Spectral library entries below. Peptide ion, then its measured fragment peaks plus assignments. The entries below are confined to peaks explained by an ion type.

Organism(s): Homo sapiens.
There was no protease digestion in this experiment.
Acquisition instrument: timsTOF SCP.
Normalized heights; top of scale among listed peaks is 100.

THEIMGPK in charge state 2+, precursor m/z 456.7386
mz 239.116 intensity 2 [b2+]
mz 301.188 intensity 2 [y3+]
mz 350.148 intensity 1 [b3-H2O+]
mz 368.161 intensity 5 [b3+]
mz 432.231 intensity 5 [y4+]
mz 481.244 intensity 3 [b4+]
mz 545.316 intensity 6 [y5+]
mz 584.295 intensity 1 [a5+]
mz 612.285 intensity 2 [b5+]
mz 651.296 intensity 2 [b6-H2O+]
mz 656.341 intensity 2 [y6-H2O+]
mz 669.306 intensity 3 [b6+]
mz 674.356 intensity 33 [y6+]
mz 811.413 intensity 33 [y7+]
mz 912.469 intensity 100 [prec+]
Assignment confidence: confident

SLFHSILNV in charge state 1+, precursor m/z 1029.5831
mz 354.158 intensity 5 [int(FHS-H2O)]
mz 372.171 intensity 8 [int(FHS)]
mz 451.268 intensity 6 [int(HSIL)]
mz 457.258 intensity 18 [a4+]
mz 485.254 intensity 41 [b4+]
mz 544.293 intensity 7 [a5+]
mz 554.273 intensity 47 [b5-H2O+]
mz 572.284 intensity 100 [b5+]
mz 657.377 intensity 10 [a6+]
mz 664.390 intensity 4 [y6-H2O+]
mz 667.358 intensity 73 [b6-H2O+]
mz 682.388 intensity 21 [y6+]
mz 685.371 intensity 57 [b6+]
mz 780.444 intensity 11 [b7-H2O+]
mz 798.452 intensity 33 [b7+]
mz 829.464 intensity 5 [y7+]
mz 895.470 intensity 4 [b8-NH3+]
mz 912.504 intensity 9 [b8+]
mz 1011.553 intensity 13 [prec-H2O+]
Assignment confidence: confident

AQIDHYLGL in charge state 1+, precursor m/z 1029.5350
mz 301.135 intensity 6 [int(HY)]
mz 414.214 intensity 6 [int(HYL)]
mz 416.158 intensity 8 [int(DHY)]
mz 428.213 intensity 4 [b4+]
mz 529.237 intensity 3 [int(IDHY)]
mz 537.280 intensity 28 [a5+]
mz 565.274 intensity 73 [b5+]
mz 602.332 intensity 27 [y5+]
mz 699.347 intensity 5 [y6-H2O+]
mz 700.345 intensity 44 [a6+]
mz 711.311 intensity 4 [b6-NH3+]
mz 717.356 intensity 17 [y6+]
mz 728.337 intensity 100 [b6+]
mz 813.426 intensity 18 [a7+]
mz 830.448 intensity 5 [y7+]
mz 841.426 intensity 63 [b7+]
mz 898.445 intensity 22 [b8+]
mz 958.522 intensity 3 [y8+]
mz 1011.525 intensity 21 [prec-H2O+]
Assignment confidence: confident

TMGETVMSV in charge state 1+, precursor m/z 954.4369
mz 332.169 intensity 8 [int(TVM)]
mz 336.162 intensity 15 [y3+]
mz 387.197 intensity 11 [int(GETV)]
mz 401.151 intensity 16 [b4-H2O+]
mz 419.164 intensity 14 [b4+]
mz 492.217 intensity 9 [a5+]
mz 502.200 intensity 42 [b5-H2O+]
mz 520.213 intensity 17 [b5+]
mz 536.281 intensity 20 [y5+]
mz 591.287 intensity 15 [a6+]
mz 601.272 intensity 63 [b6-H2O+]
mz 619.277 intensity 100 [b6+]
mz 732.306 intensity 67 [b7-H2O+]
mz 750.328 intensity 11 [b7+]
mz 819.339 intensity 32 [b8-H2O+]
mz 837.354 intensity 16 [b8+]
mz 936.425 intensity 31 [prec-H2O+]
Assignment confidence: confident

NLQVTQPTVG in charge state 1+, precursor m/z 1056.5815
mz 298.180 intensity 7 [int(PTV)]
mz 356.196 intensity 62 [b3+]
mz 373.210 intensity 35 [y4+]
mz 426.238 intensity 11 [int(VTQP)]
mz 455.264 intensity 78 [b4+]
mz 457.244 intensity 18 [int(QVTQ)]
mz 483.259 intensity 6 [y5-H2O+]
mz 501.269 intensity 22 [y5+]
mz 538.300 intensity 43 [b5-H2O+]
mz 556.312 intensity 38 [b5+]
mz 585.294 intensity 14 [y6-NH3+]
mz 602.315 intensity 19 [y6+]
mz 666.359 intensity 100 [b6-H2O+]
mz 667.354 intensity 10 [b6-NH3+]
mz 684.368 intensity 73 [b6+]
mz 781.426 intensity 11 [b7+]
mz 829.456 intensity 5 [y8+]
mz 864.459 intensity 6 [b8-H2O+]
mz 963.536 intensity 14 [b9-H2O+]
mz 981.539 intensity 8 [b9+]
mz 1039.542 intensity 6 [prec-NH3+]
Assignment confidence: confident